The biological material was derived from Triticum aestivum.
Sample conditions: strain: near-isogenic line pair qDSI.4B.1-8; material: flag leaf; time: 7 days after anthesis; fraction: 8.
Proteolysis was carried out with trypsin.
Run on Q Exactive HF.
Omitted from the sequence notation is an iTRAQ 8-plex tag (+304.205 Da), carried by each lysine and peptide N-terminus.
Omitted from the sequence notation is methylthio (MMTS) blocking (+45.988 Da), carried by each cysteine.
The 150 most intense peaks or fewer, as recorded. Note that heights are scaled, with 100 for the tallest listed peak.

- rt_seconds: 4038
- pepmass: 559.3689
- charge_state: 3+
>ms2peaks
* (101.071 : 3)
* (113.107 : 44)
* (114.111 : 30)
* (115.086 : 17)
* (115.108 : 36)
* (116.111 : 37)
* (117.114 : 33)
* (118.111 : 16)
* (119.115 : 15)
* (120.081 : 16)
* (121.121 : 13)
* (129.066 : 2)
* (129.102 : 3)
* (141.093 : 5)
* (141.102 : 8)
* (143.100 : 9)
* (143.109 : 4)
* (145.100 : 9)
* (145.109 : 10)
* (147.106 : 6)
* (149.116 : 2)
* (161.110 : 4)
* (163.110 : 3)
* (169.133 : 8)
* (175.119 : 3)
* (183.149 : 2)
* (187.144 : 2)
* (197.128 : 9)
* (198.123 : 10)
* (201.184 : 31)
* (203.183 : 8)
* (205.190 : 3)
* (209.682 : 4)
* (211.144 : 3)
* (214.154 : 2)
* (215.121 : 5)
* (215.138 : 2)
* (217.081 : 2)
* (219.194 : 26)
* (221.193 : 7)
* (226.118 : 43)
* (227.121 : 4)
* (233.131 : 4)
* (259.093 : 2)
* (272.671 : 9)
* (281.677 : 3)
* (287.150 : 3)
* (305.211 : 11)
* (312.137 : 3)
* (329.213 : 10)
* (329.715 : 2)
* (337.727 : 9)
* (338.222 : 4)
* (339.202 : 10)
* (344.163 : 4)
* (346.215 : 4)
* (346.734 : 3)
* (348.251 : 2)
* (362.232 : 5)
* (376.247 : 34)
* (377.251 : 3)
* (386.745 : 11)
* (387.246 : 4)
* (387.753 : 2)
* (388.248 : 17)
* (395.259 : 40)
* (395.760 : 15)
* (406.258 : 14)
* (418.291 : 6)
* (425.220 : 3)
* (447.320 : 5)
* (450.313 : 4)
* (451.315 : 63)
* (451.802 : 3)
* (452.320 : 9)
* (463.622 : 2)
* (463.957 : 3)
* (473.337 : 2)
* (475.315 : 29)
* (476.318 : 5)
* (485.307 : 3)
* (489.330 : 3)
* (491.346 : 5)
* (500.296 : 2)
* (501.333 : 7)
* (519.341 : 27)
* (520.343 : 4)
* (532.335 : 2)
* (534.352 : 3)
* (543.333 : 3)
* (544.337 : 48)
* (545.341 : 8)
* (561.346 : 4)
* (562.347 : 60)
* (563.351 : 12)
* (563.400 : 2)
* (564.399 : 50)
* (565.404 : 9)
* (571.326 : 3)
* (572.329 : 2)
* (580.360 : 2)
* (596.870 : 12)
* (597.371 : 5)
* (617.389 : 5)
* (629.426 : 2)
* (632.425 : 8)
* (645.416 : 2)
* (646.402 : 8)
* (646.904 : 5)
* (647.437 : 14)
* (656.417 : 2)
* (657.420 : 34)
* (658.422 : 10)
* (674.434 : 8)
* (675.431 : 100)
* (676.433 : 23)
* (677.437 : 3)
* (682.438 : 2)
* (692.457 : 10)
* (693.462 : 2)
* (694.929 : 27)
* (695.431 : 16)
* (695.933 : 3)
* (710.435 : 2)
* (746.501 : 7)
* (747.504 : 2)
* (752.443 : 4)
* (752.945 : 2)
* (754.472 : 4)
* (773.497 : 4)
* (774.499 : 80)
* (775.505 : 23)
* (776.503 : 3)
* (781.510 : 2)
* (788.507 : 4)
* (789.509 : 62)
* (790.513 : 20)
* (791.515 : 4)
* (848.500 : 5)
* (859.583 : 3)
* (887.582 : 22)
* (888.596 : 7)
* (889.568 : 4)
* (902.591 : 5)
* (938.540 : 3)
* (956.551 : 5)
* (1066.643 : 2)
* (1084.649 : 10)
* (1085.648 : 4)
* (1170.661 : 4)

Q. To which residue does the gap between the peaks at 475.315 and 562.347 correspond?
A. The interval measures 87.032 and matches serine (S), residue mass 87.032.

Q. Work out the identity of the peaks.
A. 101.071 Q immonium, 113.107 reporter ion, 114.111 reporter ion, 115.108 reporter ion, 116.111 reporter ion, 117.114 reporter ion, 118.111 reporter ion, 119.115 reporter ion, 121.121 reporter ion, 183.149 LP-CO internal, 198.123 PQ-CO internal, 211.144 LP internal, 226.118 PQ internal, 227.121 PQ internal isotope, 305.211 intact tag, 338.222 y3-NH3 2+, 339.202 LPQ internal, 346.734 y3 2+, 348.251 a1, 376.247 b1, 377.251 b1 isotope, 386.745 y4-NH3 2+, 387.246 y4-NH3 2+ isotope, 395.259 y4 2+, 395.760 y4 2+ isotope, 447.320 a2, 451.315 y1, 451.802 y5 2+, 452.320 y1 isotope, 475.315 b2, 476.318 b2 isotope, 501.333 y6 2+, 534.352 a3, 544.337 b3-H2O, 545.341 b3-H2O isotope, 562.347 b3, 563.351 b3 isotope, 564.399 y2, 565.404 y2 isotope, 647.437 a4, 657.420 b4-H2O, 658.422 b4-H2O isotope, 675.431 b4, 676.433 b4 isotope, 677.437 b4 2nd isotope, 692.457 y3, 693.462 y3 isotope, 746.501 a5, 747.504 a5 isotope, 774.499 b5, 775.505 b5 isotope, 776.503 b5 2nd isotope, 789.509 y4, 790.513 y4 isotope, 791.515 y4 2nd isotope, 859.583 a6, 887.582 b6, 902.591 y5

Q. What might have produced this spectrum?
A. AVSLVLPQLK
Confidence: secure